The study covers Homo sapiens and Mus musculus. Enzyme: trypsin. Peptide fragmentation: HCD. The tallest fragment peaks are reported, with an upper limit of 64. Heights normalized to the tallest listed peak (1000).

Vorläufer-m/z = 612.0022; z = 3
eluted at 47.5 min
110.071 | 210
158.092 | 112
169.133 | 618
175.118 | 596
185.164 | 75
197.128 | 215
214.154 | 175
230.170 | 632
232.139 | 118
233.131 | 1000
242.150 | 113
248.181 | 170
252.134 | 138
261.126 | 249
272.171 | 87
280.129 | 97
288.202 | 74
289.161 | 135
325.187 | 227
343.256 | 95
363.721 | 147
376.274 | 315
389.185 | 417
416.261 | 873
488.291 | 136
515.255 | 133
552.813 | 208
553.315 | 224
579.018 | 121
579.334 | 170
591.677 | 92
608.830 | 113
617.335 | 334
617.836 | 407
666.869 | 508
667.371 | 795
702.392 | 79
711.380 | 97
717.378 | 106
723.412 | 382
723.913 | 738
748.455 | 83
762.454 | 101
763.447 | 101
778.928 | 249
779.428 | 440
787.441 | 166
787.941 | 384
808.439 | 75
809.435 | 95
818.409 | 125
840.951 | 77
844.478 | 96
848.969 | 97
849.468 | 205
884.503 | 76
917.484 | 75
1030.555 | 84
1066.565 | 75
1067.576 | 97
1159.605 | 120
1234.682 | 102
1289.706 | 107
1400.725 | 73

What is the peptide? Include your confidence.
M[Oxidation]LQLVEESK[TMT6plex]DAGIR [99%]

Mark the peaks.
- 175.118: y1
- 288.202: y2
- 416.261: y4
- 488.291: y7++
- 552.813: y8++
- 617.335: y9++
- 666.869: y10++
- 723.412: y11++
- 787.441: y12++
- 261.126: b2
- 389.185: b3
- 158.092: y1-NH3
- 778.928: y12-NH3++
- 197.128: b2-CH4SO
- 325.187: b3-CH4SO
- 1400.725: b10-H2O
- 233.131: a2
- 242.150: internal AGI
- 230.170: tag ion
- 553.315: y8++ 13C
- 617.836: y9++ 13C
- 667.371: y10++ 13C
- 779.428: y12-NH3++ 13C

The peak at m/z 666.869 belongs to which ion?
Identity of m/z 666.869: y10++ - the last 10 residues (VEESKDAGIR), charge 2+.

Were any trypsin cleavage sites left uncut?
Yes, 1; the enzyme did not cut after K9.